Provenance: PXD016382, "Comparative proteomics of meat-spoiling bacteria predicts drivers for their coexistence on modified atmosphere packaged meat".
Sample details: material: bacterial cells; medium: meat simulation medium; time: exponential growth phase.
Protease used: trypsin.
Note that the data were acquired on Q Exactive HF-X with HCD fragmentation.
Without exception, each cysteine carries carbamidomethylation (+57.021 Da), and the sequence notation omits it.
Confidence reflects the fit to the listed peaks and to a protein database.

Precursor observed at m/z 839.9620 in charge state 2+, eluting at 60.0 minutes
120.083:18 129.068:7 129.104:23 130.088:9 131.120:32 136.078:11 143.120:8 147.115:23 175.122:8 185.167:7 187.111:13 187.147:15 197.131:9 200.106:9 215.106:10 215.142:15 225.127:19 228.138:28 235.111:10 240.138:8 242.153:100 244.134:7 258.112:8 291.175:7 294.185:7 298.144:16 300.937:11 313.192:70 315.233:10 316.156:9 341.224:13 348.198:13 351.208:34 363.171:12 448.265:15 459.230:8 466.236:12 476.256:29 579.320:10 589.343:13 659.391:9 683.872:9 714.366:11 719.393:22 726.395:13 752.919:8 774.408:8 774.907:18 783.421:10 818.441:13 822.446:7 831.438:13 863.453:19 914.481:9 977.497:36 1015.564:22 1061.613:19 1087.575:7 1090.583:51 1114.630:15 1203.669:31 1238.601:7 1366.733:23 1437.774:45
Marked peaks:
mz,ion
147.12,y1
294.19,y2
351.21,y3
466.24,y4
579.32,y5
726.40,y6
863.45,y7
977.50,y8
1090.58,y9
1203.67,y10
1366.73,y11
683.87,y11^2
1437.77,y12
719.39,y12^2
783.42,y13^2
242.15,b2
313.19,b3
476.26,b4
589.34,b5
129.10,y1-H2O
130.09,y1-NH3
774.41,y13-H2O^2
774.91,y13-NH3^2
225.13,b2-NH3
459.23,b4-NH3
448.27,a4
200.11,internal-QA
228.14,internal-IN
235.11,internal-AY
341.22,internal-IIN
348.20,internal-AYI
363.17,internal-QAY
120.08,imm F
136.08,imm Y
Shortlist:
* IQAYIINHFLDGFK, probability 0.99
Modified residues: none | Molecular formula: C81H119N19O20 | Intensity explained: 69% | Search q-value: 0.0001 | Protein's organism: Brochothrix thermosphacta | Order taken from the database: none